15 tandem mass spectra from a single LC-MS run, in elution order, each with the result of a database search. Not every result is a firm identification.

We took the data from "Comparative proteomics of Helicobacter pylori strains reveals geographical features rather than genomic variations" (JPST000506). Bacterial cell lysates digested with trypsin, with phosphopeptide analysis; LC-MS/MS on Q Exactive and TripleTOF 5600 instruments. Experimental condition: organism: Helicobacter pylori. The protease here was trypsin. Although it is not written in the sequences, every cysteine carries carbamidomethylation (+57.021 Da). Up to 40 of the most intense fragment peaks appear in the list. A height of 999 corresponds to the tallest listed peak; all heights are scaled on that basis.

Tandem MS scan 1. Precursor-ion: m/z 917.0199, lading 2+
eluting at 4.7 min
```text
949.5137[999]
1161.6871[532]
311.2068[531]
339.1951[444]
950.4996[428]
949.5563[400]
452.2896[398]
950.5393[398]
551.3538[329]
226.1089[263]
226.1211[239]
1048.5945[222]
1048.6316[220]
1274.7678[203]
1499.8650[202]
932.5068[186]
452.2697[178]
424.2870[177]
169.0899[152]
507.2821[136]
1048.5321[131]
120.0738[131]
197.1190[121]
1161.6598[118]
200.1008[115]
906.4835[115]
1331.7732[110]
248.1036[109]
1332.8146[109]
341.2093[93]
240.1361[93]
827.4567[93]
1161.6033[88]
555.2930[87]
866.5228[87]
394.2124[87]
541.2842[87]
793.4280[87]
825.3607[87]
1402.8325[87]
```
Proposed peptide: KDQERLLSLALNAHPK (uncertain)
Peak assignments: [(452.2697, "y4"), (950.5393, "y9"), (1332.8146, "y12"), (226.1211, "b2-H2O")]

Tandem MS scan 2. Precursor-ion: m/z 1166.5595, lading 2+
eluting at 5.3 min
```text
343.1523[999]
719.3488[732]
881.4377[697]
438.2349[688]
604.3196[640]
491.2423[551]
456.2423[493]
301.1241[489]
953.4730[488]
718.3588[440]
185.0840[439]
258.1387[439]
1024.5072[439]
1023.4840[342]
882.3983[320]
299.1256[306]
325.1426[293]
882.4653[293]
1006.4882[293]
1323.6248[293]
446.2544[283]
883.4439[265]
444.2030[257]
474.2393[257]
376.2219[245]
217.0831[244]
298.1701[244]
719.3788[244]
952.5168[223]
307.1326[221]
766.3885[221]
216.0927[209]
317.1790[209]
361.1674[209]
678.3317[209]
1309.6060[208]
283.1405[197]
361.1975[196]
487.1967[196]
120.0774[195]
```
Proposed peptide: SATTLFGSGWNWAAYNLDTQK with an M+1 precursor (probable)
Explained intensity: 44%; Order not shown by the fragments: S1-T4, L5-G7, S8-W10, N11-W12, T19-K21
Peak assignments: [(376.2219, "y3"), (491.2423, "y4"), (604.3196, "y5"), (718.3588, "y6"), (881.4377, "y7"), (1023.4840, "y9"), (1323.6248, "y11"), (361.1674, "b4"), (678.3317, "b7"), (258.1387, "y2-NH3"), (1006.4882, "y9-NH3"), (343.1523, "b4-H2O"), (456.2423, "b5-H2O"), (444.2030, "internal NLDT"), (120.0774, "immonium F")]

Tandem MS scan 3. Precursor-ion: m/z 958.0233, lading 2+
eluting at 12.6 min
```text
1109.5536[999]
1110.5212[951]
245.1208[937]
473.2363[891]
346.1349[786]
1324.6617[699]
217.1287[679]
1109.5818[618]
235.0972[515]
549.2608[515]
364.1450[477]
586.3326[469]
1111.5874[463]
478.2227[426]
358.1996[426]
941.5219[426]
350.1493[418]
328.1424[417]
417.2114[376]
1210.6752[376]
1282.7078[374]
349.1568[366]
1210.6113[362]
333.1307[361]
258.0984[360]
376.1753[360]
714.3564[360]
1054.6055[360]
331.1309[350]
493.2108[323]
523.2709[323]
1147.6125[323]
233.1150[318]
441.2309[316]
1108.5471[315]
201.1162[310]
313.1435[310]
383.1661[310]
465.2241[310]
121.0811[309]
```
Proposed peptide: unassigned

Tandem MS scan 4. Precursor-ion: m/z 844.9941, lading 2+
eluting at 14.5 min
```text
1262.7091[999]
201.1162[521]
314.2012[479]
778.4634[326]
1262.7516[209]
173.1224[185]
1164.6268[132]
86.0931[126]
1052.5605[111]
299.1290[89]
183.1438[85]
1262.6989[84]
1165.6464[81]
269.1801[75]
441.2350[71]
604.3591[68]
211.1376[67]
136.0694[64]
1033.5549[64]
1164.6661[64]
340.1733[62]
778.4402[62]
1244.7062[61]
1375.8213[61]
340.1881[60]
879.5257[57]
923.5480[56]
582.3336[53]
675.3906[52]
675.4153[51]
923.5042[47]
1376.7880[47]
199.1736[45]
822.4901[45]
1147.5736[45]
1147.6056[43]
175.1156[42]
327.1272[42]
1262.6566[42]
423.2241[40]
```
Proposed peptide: no peptide assigned

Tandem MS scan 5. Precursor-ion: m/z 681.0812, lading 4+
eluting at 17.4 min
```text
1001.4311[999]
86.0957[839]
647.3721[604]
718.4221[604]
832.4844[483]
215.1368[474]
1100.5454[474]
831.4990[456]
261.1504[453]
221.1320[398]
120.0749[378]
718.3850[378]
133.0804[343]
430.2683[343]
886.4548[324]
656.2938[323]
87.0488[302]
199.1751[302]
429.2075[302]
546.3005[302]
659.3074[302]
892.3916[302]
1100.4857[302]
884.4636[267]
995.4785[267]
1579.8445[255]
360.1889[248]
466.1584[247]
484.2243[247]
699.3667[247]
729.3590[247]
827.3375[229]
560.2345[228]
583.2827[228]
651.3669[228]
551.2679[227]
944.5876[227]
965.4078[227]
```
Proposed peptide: unknown

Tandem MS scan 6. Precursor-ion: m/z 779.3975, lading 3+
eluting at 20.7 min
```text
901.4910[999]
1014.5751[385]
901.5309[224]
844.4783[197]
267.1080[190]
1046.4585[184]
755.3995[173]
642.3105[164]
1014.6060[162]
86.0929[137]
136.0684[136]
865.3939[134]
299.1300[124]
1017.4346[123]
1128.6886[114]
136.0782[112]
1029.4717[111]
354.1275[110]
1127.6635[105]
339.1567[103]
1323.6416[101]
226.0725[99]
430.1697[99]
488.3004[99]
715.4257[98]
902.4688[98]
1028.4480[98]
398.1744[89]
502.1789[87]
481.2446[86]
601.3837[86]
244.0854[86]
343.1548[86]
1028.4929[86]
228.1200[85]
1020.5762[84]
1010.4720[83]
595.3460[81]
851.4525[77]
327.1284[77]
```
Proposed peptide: none found

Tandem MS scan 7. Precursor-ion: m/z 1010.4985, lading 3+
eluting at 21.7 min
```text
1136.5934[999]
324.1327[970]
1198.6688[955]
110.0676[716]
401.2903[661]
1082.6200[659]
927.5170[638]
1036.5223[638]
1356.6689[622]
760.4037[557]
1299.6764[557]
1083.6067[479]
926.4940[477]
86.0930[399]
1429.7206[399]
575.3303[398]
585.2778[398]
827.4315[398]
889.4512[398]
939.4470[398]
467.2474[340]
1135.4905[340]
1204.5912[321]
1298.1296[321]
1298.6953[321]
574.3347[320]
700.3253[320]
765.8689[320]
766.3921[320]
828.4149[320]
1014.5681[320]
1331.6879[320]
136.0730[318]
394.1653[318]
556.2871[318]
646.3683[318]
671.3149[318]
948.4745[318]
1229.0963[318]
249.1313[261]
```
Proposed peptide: (pyro)-QILVHADEFVHAGEAMTDGVVSSHDILR (probable)
Explained intensity: 34%; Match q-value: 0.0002; Protein match: Bifunctional DNA-directed RNA polymerase subunit beta-beta' (rpoBC, Q9ZK23); Order not shown by the fragments: Q1-H5, A6-D7, V10-A15, T17-D18, G19-V20, S22-D25, I26-R28
Peak assignments: [(401.2903, "y3"), (827.4315, "y7"), (926.4940, "y8"), (1082.6200, "y10"), (1298.6953, "y12"), (1429.7206, "y13"), (574.3347, "b5"), (760.4037, "b7"), (889.4512, "b8"), (1036.5223, "b9"), (939.4470, "y18-NH3^2+"), (324.1327, "internal HAD")]

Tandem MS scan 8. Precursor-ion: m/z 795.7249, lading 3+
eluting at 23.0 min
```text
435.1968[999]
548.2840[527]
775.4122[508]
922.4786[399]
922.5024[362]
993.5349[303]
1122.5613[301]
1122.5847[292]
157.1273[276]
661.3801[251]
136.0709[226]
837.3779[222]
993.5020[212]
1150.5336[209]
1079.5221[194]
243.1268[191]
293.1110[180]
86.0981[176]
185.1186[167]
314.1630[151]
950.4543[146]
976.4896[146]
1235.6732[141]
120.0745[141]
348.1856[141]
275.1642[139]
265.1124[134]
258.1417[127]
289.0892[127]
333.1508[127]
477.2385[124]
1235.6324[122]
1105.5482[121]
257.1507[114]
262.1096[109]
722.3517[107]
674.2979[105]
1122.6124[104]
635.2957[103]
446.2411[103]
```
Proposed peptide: AIYESASDAEALEAFRLLCQK (favoured)
Peak assignments: [(435.1968, "y3"), (548.2840, "y4"), (661.3801, "y5"), (348.1856, "b3"), (477.2385, "b4"), (635.2957, "b6"), (837.3779, "b8"), (258.1417, "y2-NH3"), (86.0981, "immonium L/I")]

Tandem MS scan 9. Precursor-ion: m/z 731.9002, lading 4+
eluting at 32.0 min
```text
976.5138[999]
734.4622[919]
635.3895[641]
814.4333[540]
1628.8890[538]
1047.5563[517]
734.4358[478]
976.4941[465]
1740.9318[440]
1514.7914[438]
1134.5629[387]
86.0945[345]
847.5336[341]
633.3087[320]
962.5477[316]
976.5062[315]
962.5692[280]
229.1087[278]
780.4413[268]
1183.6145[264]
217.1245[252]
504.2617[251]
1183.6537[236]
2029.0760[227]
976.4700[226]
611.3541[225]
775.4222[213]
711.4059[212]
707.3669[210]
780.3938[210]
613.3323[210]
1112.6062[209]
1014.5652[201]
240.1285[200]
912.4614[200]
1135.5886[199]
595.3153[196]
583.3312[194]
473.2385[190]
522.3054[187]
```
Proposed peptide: unassigned
A peptide near this m/z would explain some peaks: SHIALLVLDVSAPFVELDEK (3+), giving b5 522.3054, y5 633.3087, b6 635.3895, b9 962.5692, y8 976.4941, y10 1134.5629

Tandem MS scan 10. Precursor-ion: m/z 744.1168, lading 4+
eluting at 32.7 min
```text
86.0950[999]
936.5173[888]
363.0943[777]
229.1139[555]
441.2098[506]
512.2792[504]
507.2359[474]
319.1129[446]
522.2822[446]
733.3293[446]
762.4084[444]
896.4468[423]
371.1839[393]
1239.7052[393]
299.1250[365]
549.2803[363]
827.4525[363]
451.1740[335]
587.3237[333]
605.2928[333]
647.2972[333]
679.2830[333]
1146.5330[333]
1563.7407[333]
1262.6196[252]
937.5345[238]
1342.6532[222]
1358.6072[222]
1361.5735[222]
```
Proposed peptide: not identified

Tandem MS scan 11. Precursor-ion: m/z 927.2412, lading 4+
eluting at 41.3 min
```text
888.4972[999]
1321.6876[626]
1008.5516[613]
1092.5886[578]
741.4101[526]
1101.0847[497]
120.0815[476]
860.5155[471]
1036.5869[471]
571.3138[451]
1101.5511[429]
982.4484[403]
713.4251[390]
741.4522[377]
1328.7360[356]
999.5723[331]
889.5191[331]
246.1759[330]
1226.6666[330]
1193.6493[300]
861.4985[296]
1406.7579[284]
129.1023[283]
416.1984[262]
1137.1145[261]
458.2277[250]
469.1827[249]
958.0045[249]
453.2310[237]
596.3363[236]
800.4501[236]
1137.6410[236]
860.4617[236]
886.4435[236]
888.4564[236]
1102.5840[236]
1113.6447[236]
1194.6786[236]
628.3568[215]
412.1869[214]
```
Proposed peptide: ERTTIGLFFGAQIAGQTWSTNVTNLLSGQRPDVK (uncertain)
Peak assignments: [(999.5723, "y9"), (1226.6666, "y11"), (958.0045, "y17^2+"), (1008.5516, "y18^2+"), (1101.0847, "y20^2+"), (1193.6493, "b11"), (1321.6876, "b12"), (129.1023, "y1-H2O"), (120.0815, "immonium F")]

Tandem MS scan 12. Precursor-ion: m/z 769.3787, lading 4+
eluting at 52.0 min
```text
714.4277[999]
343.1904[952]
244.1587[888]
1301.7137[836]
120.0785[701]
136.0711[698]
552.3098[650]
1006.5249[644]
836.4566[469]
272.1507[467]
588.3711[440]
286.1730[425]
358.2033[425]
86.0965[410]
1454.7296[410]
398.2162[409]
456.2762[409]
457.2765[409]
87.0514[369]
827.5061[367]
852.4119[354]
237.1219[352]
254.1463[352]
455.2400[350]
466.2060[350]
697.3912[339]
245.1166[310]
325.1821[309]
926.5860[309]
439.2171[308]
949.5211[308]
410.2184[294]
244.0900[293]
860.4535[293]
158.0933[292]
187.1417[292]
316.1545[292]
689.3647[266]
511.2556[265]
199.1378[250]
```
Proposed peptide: none found

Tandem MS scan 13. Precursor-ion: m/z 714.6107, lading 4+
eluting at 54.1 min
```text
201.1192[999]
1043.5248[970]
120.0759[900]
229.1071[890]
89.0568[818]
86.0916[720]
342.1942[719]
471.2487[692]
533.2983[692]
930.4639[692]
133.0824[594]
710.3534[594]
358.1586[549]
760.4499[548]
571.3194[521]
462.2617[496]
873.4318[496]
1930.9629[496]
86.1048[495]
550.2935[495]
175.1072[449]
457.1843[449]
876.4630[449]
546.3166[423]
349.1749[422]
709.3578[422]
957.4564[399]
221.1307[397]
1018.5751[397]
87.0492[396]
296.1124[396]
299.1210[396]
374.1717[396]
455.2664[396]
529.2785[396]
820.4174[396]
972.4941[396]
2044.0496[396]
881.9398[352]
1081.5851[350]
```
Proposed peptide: DLLLDIEIAPCEIVRDDDNLALSSR (probable)
Explained intensity: 23%; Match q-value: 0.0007; Protein match: Pantothenate synthetase (panC, P56061); Order not shown by the fragments: D1-L2, L3-E7, C11-D18, N19-R25
Peak assignments: [(760.4499, "y7"), (881.9398, "y15^2+"), (930.4639, "y16^2+"), (1930.9629, "y17"), (2044.0496, "y18"), (876.4630, "y23^3+"), (972.4941, "y9-H2O"), (873.4318, "y15-NH3^2+"), (957.4564, "y17-NH3^2+"), (471.2487, "internal LDIE")]

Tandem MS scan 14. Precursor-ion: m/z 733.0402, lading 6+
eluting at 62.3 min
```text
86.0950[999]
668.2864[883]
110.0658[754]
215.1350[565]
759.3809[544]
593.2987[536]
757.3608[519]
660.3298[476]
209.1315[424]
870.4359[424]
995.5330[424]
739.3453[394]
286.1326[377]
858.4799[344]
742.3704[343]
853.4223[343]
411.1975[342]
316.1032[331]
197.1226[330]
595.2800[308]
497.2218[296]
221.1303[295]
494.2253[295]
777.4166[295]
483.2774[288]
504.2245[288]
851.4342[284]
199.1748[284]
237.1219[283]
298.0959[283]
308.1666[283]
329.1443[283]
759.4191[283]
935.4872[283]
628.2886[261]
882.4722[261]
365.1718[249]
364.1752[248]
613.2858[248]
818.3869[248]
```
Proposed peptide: unassigned

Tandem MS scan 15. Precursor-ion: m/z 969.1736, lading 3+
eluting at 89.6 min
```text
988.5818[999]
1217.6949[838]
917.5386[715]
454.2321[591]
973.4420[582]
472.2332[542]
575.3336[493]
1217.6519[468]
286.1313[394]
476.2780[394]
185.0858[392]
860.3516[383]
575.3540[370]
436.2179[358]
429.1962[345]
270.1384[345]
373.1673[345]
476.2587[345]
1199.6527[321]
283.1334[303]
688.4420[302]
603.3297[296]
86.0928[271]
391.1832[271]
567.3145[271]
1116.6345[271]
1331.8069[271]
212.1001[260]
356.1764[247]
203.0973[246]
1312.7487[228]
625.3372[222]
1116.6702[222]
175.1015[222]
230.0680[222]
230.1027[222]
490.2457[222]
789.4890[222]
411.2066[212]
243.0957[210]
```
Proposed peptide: no reliable match